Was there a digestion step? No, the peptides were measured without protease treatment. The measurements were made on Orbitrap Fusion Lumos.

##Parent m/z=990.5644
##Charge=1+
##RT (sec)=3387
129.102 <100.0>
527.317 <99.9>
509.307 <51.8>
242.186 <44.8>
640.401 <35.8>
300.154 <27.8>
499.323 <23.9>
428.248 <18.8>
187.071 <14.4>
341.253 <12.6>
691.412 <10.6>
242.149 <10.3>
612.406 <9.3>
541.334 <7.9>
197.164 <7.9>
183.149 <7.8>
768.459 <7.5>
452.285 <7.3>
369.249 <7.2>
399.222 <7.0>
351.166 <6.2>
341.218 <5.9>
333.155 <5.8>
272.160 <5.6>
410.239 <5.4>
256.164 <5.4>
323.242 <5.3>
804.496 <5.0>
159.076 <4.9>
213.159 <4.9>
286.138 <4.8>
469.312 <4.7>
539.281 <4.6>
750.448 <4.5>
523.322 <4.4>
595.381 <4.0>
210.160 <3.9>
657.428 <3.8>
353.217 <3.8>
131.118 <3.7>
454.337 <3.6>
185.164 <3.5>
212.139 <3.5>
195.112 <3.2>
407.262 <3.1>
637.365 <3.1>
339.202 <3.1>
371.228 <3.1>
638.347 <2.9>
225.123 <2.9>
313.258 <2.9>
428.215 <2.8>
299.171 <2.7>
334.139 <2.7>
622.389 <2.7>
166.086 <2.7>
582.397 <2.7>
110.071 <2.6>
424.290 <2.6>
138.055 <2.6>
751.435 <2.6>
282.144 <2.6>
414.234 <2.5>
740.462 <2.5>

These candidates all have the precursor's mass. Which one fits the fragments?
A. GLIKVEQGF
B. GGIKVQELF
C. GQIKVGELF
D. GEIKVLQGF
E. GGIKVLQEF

Final answer: D, GEIKVLQGF.

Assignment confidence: confident, 99%
Labelled peaks: 159.076 a2, 166.086 y1, 185.164 VL-CO internal, 187.071 b2, 213.159 VL internal, 242.149 LQ internal, 242.186 IK internal, 272.160 a3, 299.171 LQG internal, 300.154 b3, 333.155 y3-H2O, 341.218 VLQ internal, 341.253 IKV internal, 351.166 y3, 353.217 EIK-H2O internal, 371.228 EIK internal, 410.239 b4-H2O, 428.248 b4, 454.337 IKVL internal, 469.312 KVLQ internal, 499.323 a5, 509.307 b5-H2O, 527.317 b5, 612.406 a6, 622.389 b6-H2O, 640.401 b6, 691.412 y6, 740.462 a7, 750.448 b7-H2O, 751.435 b7-NH3, 768.459 b7, 804.496 y7